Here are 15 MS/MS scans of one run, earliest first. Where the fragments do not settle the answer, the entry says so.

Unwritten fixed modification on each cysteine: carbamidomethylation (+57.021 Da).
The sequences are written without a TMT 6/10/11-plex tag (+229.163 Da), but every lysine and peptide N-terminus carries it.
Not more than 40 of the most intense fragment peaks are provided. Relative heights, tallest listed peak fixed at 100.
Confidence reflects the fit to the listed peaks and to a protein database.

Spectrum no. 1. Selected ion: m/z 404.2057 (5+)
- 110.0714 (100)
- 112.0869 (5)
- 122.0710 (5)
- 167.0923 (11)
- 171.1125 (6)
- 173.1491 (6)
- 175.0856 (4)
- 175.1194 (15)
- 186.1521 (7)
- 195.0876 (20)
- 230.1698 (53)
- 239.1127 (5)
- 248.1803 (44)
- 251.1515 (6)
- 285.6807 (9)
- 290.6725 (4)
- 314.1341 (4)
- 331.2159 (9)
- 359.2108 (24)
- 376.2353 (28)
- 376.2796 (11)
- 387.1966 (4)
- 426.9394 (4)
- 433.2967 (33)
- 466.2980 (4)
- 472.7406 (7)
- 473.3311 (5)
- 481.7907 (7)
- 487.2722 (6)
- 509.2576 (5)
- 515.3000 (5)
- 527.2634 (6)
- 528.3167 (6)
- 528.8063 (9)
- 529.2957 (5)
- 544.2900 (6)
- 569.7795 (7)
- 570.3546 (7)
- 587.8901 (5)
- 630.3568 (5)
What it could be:
1) EQGPTHGHGW[Oxidation]DHGK (weak, 55%)
2) EQGPTHGH[Oxidation]GWDHGK (very weak, 10%)
The site of the modification is ambiguous.
Matched peaks for the first candidate: 110.0714 (imm. H), 167.0923 (internal HG-CO), 195.0876 (internal HG), 230.1698 (tag ion), 239.1127 (internal TH), 285.6807 (y(3)(2+)), 331.2159 (a(1)), 359.2108 (b(1)), 376.2796 (y(1)), 433.2967 (y(2)), 472.7406 (y(6)(2+)), 487.2722 (b(2)), 527.2634 (b(3)-NH3), 544.2900 (b(3)), 569.7795 (y(8)(2+)), 570.3546 (y(3))

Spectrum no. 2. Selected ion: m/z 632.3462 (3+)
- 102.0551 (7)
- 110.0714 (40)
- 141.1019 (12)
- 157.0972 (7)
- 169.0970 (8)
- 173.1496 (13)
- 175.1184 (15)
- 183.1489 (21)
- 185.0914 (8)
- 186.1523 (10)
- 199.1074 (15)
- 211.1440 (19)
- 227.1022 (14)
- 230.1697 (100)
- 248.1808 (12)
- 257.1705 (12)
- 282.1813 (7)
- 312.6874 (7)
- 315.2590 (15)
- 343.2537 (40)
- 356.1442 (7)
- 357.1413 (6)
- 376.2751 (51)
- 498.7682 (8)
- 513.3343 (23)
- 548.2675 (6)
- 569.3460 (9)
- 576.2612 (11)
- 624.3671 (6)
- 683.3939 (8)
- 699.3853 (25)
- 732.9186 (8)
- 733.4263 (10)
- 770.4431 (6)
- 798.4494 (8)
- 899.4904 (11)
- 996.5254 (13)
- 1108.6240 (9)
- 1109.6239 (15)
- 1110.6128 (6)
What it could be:
1) LP[Oxidation]ENVTPEEQHK (weak, 45%)
Matched peaks: 102.0551 (imm. E), 110.0714 (imm. H), 199.1074 (internal TP), 227.1022 (internal PE), 230.1697 (tag ion), 257.1705 (y(2)(2+)), 312.6874 (y(3)-NH3(2+)), 315.2590 (a(1)), 343.2537 (b(1)), 356.1442 (internal PEE), 357.1413 (internal P[Oxidation]EN), 376.2751 (y(1)), 498.7682 (y(6)(2+)), 513.3343 (y(2)), 624.3671 (y(3)-NH3), 699.3853 (b(4)), 798.4494 (b(5)), 996.5254 (y(6))

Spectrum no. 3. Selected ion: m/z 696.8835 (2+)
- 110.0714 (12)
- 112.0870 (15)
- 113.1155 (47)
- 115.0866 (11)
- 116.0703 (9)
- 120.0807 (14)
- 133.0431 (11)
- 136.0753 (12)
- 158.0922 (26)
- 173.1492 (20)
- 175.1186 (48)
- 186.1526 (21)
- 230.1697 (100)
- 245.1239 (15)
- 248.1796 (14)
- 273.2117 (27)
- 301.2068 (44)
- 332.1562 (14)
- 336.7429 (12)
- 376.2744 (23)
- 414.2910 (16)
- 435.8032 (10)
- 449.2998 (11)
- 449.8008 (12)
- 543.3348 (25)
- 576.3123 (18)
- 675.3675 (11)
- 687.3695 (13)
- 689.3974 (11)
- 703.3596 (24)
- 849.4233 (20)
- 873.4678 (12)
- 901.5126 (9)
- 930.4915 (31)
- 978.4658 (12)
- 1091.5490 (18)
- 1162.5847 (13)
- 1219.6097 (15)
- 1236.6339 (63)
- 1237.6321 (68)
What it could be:
1) ALECIGGISSR as its M+1 isotope (strong, 90%)
Matched peaks: 112.0870 (imm. R-NH3), 133.0431 (imm. C(cam)), 158.0922 (y(1)-NH3), 175.1186 (y(1)), 230.1697 (tag ion), 245.1239 (y(2)-NH3), 273.2117 (a(1)), 301.2068 (b(1)), 332.1562 (y(3)-NH3), 414.2910 (b(2)), 543.3348 (b(3)), 576.3123 (y(6)), 675.3675 (a(4)), 687.3695 (parent-H2O(2+)), 689.3974 (y(7)), 703.3596 (b(4)), 849.4233 (y(8)), 873.4678 (b(6)), 930.4915 (b(7)), 978.4658 (y(9)), 1091.5490 (y(10))

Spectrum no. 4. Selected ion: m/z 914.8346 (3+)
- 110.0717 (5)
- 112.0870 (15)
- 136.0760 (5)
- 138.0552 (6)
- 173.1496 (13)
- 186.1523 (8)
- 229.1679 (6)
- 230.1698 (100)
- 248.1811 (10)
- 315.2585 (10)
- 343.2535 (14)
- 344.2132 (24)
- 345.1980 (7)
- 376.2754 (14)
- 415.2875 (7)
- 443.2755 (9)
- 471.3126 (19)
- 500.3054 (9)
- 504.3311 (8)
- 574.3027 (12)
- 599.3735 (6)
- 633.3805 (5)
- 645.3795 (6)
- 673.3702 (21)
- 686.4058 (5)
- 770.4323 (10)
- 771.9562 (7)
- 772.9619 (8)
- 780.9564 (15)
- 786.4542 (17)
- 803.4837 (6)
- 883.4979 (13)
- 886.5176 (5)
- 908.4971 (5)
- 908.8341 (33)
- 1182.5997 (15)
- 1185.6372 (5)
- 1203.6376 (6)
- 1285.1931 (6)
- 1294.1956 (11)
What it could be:
1) NVGVSFYADKP[Oxidation]EVTQEQK (moderate, 70%)
Matched peaks: 136.0760 (imm. Y), 230.1698 (tag ion), 344.2132 (b(1)), 376.2754 (y(1)), 415.2875 (a(2)), 443.2755 (b(2)), 500.3054 (b(3)), 504.3311 (y(2)), 599.3735 (b(4)), 633.3805 (y(3)), 686.4058 (b(5)), 770.4323 (b(10)(2+)), 771.9562 (y(9)-H2O(2+)), 780.9564 (y(9)(2+)), 908.8341 (parent-H2O(3+)), 1182.5997 (b(9)), 1185.6372 (y(8)-H2O), 1203.6376 (y(8))

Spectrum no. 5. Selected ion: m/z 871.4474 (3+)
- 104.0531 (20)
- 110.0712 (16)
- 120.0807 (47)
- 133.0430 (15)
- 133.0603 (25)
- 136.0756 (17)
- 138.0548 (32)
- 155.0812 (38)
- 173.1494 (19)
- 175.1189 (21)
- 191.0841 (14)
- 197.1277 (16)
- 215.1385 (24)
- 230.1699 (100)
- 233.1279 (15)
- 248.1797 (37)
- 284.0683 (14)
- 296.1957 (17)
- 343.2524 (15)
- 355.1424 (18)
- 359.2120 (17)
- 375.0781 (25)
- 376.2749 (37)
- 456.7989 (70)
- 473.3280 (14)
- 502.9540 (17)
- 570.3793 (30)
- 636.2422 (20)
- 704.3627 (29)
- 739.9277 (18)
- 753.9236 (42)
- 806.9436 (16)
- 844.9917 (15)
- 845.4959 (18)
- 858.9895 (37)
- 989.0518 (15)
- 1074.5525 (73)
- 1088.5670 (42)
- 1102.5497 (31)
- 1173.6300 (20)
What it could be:
1) IHKPHFCQPLPYPGMSMN (moderate, 70%)
Matched peaks: 104.0531 (imm. M), 110.0712 (imm. H), 120.0807 (imm. F), 133.0430 (imm. C(cam)), 133.0603 (y(1)), 136.0756 (imm. Y), 230.1699 (tag ion), 343.2524 (b(1)), 636.2422 (y(6)), 753.9236 (b(8)(2+)), 858.9895 (b(10)(2+)), 989.0518 (b(12)(2+))

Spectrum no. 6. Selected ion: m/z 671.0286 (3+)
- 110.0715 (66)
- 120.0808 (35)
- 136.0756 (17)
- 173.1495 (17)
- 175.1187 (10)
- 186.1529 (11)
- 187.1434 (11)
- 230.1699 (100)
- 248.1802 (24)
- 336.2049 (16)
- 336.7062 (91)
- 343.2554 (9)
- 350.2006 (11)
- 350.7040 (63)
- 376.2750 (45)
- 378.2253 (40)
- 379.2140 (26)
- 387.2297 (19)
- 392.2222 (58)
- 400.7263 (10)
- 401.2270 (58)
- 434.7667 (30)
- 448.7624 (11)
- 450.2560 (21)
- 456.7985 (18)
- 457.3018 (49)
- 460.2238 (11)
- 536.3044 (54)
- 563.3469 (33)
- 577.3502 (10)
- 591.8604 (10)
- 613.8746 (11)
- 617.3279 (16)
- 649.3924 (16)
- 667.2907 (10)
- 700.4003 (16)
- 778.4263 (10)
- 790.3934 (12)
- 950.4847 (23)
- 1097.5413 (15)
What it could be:
1) VTDNMLCAGLQSGGK as its M+2 isotope (weak, 40%)
Matched peaks: 230.1699 (tag ion), 376.2750 (y(1)), 577.3502 (y(4)), 790.3934 (b(5))

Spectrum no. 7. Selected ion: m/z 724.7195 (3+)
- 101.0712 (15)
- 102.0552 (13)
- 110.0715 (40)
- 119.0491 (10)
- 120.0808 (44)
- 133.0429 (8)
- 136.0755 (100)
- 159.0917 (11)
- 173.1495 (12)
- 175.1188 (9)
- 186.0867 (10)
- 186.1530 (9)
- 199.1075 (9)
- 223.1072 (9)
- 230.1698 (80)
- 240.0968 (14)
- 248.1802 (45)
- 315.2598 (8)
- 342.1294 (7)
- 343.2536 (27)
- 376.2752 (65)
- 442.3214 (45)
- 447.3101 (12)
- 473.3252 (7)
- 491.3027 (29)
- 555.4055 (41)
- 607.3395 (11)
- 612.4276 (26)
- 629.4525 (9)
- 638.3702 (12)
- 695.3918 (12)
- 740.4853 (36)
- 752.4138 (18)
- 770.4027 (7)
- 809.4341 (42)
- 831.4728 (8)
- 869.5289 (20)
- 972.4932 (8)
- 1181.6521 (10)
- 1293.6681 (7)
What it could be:
1) IVLGQEQDSYGGGFDK as its M+1 isotope (very strong, 99%)
Matched peaks: 101.0712 (imm. Q), 102.0552 (imm. E), 120.0808 (imm. F), 136.0755 (imm. Y), 186.0867 (internal GQ), 230.1698 (tag ion), 315.2598 (a(1)), 343.2536 (b(1)), 376.2752 (y(1)), 442.3214 (b(2)), 491.3027 (y(2)), 555.4055 (b(3)), 612.4276 (b(4)), 638.3702 (y(3)), 695.3918 (y(4)), 740.4853 (b(5)), 752.4138 (y(5)), 809.4341 (y(6)), 869.5289 (b(6)), 972.4932 (y(7))

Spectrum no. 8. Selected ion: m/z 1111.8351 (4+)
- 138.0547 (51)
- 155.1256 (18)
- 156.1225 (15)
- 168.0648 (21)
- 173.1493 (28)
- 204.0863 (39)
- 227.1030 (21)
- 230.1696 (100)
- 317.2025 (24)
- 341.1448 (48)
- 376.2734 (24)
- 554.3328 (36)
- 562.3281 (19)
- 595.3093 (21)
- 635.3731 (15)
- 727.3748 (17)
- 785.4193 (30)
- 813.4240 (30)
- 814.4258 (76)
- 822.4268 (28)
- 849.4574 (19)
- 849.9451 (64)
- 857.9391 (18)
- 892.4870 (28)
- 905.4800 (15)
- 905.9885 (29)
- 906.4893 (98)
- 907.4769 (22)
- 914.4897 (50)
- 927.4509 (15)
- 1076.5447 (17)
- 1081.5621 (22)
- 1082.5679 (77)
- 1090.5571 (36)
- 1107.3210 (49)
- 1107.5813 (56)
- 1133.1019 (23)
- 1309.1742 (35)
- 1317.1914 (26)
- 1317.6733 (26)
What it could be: no reliable match

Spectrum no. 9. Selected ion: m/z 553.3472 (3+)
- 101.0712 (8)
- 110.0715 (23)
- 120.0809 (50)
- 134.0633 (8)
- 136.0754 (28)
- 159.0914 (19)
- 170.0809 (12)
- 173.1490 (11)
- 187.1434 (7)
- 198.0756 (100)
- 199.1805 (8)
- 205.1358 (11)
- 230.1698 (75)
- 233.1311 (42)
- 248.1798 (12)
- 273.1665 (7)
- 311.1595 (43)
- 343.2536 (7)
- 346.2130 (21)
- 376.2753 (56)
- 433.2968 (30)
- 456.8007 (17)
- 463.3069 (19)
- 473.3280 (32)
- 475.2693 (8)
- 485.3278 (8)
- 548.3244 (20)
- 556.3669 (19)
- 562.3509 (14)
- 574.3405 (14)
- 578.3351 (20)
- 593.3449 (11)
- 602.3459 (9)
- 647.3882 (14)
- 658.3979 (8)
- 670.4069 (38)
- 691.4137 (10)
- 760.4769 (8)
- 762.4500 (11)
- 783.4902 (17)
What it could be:
1) ALAANLIAIDSK (very strong, 98%)
Matched peaks: 230.1698 (tag ion), 346.2130 (y(4)(2+)), 376.2753 (y(1)), 463.3069 (y(2)), 485.3278 (b(3)), 556.3669 (b(4)), 578.3351 (y(3)), 670.4069 (b(5)), 691.4137 (y(4)), 762.4500 (y(5)), 783.4902 (b(6))

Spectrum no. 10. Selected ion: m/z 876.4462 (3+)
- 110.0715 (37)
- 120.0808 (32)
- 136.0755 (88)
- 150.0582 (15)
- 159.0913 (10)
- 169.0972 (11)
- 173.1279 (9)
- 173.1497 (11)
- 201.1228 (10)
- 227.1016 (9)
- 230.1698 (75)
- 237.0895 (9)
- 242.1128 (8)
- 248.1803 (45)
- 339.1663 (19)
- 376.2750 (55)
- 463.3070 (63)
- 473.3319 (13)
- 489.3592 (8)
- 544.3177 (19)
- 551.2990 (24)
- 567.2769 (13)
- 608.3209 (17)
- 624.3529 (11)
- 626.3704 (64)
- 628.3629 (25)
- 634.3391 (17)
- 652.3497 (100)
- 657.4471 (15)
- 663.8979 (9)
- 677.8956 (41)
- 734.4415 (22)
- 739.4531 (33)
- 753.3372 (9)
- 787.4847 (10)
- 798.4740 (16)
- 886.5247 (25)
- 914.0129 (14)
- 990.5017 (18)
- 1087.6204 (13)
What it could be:
1) YGTTP[Oxidation]PQLDADSSYFLYSK (very weak, 20%)
2) YGTTPP[Oxidation]QLDADSSYFLYSK (very weak, 20%)
The site of the modification is ambiguous.
Matched peaks for the first candidate: 120.0808 (imm. F), 136.0755 (imm. Y), 230.1698 (tag ion), 339.1663 (internal P[Oxidation]PQ), 376.2750 (y(1)), 463.3070 (y(2)), 551.2990 (b(3)), 567.2769 (internal P[Oxidation]PQLD), 624.3529 (a(4)), 626.3704 (y(3)), 634.3391 (b(4)-H2O), 652.3497 (b(4)), 739.4531 (y(4)), 886.5247 (y(5)), 990.5017 (b(7))

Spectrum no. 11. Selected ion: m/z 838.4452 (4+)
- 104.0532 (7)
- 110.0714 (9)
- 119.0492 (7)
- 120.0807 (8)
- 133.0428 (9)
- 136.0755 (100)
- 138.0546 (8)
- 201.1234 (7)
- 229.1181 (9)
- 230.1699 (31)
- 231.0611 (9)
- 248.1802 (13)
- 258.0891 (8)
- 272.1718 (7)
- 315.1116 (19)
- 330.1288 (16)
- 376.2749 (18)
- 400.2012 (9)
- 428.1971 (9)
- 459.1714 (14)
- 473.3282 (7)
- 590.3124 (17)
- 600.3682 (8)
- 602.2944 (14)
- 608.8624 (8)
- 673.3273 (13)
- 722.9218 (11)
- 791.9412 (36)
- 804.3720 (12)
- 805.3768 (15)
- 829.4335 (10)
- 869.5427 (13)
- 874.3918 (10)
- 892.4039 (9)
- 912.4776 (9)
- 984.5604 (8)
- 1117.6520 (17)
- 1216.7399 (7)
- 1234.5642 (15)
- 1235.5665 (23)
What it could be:
1) WSSPPQCVGLPCGLPPYIQN[Deamidated]GVISHK (strong, 90%)
Matched peaks: 110.0714 (imm. H), 133.0428 (imm. C(cam)), 136.0755 (imm. Y), 230.1699 (tag ion), 315.1116 (internal PCG), 376.2749 (y(1)), 428.1971 (internal GLPC), 590.3124 (b(3)), 600.3682 (y(3)), 791.9412 (y(12)(2+)), 869.5427 (y(6)), 912.4776 (b(6)), 984.5604 (y(7))

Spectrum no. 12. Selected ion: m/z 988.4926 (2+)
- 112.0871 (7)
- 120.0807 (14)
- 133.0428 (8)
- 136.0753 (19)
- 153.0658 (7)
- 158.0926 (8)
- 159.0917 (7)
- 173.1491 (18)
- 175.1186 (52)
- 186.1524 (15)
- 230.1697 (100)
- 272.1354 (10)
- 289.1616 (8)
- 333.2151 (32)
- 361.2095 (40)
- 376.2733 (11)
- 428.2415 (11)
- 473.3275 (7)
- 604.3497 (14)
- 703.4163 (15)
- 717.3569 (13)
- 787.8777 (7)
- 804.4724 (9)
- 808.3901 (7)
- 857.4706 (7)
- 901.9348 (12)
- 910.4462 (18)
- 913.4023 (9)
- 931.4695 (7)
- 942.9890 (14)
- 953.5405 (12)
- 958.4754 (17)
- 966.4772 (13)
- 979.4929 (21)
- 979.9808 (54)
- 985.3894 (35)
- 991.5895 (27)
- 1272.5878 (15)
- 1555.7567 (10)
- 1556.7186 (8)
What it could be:
1) MPCTEDYLSLILNR plus a sodium ion in place of a proton (+21.982 Da), site not determined (weak, 40%)
Matched peaks: 112.0871 (imm. R-NH3), 133.0428 (imm. C(cam)), 136.0753 (imm. Y), 158.0926 (y(1)-NH3), 175.1186 (y(1)), 230.1697 (tag ion), 272.1354 (y(2)-NH3), 289.1616 (y(2)), 333.2151 (a(1)), 361.2095 (b(1)), 808.3901 (y(13)(2+)), 979.4929 (parent-H2O(2+)), 979.9808 (parent-NH3(2+)), 985.3894 (b(6)), 991.5895 (y(8)), 1556.7186 (b(11)-H2O)

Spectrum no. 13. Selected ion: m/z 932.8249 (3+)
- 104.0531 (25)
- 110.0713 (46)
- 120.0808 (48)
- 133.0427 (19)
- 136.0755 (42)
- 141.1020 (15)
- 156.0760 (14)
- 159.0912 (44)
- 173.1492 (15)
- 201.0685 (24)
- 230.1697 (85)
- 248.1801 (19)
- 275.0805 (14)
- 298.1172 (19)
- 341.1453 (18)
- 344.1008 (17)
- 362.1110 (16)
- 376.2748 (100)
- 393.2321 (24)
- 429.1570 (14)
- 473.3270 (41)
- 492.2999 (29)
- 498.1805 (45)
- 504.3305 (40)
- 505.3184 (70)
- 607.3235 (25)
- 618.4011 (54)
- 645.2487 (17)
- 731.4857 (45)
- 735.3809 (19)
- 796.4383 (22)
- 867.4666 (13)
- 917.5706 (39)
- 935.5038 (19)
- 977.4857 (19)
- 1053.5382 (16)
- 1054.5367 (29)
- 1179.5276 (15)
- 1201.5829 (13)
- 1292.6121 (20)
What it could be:
1) YVDQNQN[Deamidated]SICNSLLWLIEK (weak, 45%)
2) YVDQNQN[Deamidated]SICNSLLWLLEK (weak, 45%)
I/L variants: identical fragment masses.
Matched peaks for the first candidate: 133.0427 (imm. C(cam)), 136.0755 (imm. Y), 159.0912 (imm. W), 230.1697 (tag ion), 275.0805 (internal CN), 344.1008 (internal CNS-H2O), 362.1110 (internal CNS), 376.2748 (y(1)), 393.2321 (b(1)), 492.2999 (b(2)), 505.3184 (y(2)), 607.3235 (b(3)), 618.4011 (y(3)), 731.4857 (y(4)), 735.3809 (b(4)), 917.5706 (y(5)), 977.4857 (b(6)), 1179.5276 (b(8)), 1292.6121 (b(9))

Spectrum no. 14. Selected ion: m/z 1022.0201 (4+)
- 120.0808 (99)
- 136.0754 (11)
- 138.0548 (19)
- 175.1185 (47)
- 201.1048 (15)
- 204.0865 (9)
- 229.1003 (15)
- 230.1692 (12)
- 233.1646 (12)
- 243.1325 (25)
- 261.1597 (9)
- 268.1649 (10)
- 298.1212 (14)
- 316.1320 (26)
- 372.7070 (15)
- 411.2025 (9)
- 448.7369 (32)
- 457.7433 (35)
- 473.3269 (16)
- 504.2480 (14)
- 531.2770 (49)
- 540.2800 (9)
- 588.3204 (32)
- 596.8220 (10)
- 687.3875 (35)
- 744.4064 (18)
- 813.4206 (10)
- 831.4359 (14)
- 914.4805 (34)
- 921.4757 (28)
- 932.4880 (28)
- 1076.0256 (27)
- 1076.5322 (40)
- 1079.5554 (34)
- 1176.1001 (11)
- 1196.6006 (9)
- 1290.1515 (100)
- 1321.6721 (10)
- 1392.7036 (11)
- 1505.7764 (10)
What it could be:
1) GTEAVGSTFLEAIPMSLPPDVEFNRPFLCILYDR as its M+1 isotope (moderate, 80%)
Matched peaks: 120.0808 (imm. F), 136.0754 (imm. Y), 175.1185 (y(1)), 201.1048 (internal PM-CO), 229.1003 (internal PM), 230.1692 (tag ion), 233.1646 (internal FL-CO), 243.1325 (internal LE), 261.1597 (internal FL), 298.1212 (internal PMS-H2O), 316.1320 (internal PMS), 411.2025 (y(6)-H2O(2+)), 588.3204 (b(4)), 687.3875 (b(5)), 744.4064 (b(6)), 813.4206 (b(7)-H2O), 831.4359 (b(7)), 914.4805 (b(8)-H2O), 921.4757 (y(14)(2+)), 932.4880 (b(8)), 1076.0256 (y(17)(2+)), 1076.5322 (y(17)(2+) 13C), 1079.5554 (b(9)), 1176.1001 (y(19)(2+)), 1196.6006 (y(9)), 1290.1515 (y(21)(2+)), 1321.6721 (b(11)), 1392.7036 (b(12)), 1505.7764 (b(13))

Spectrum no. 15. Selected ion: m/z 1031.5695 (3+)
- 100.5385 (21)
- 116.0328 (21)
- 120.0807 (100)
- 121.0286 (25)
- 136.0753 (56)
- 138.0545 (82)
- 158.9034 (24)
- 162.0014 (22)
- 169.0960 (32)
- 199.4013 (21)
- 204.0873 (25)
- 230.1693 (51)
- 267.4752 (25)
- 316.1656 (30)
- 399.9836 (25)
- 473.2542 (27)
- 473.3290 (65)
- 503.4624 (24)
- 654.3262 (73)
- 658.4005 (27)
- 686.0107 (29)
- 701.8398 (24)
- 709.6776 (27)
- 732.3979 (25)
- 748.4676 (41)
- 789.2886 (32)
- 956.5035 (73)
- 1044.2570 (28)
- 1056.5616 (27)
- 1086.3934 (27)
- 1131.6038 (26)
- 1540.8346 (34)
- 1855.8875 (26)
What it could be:
1) DGYDGLPGPKGEPGIPAAPGTRGPK as its M+1 isotope (weak, 60%)
Matched peaks: 136.0753 (imm. Y), 230.1693 (tag ion), 473.3290 (y(2)), 956.5035 (b(15)(2+))

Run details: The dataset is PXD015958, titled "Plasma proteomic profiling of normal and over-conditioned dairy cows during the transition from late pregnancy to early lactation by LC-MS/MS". Sample origin: Bos taurus. The study asks how the plasma proteome of dairy cows changes during the transition from late pregnancy to early lactation, and whether it differs between over-conditioned (high body condition score) and normal cows. Plasma from 5 cows per group at days -49, +7 and +21 relative to calving was measured by TMT 10plex quantitative proteomics, with a pooled internal standard in each plex. Sample details: strain: Holstein; material: blood plasma. Digestion: trypsin. The instrument was Q Exactive Plus.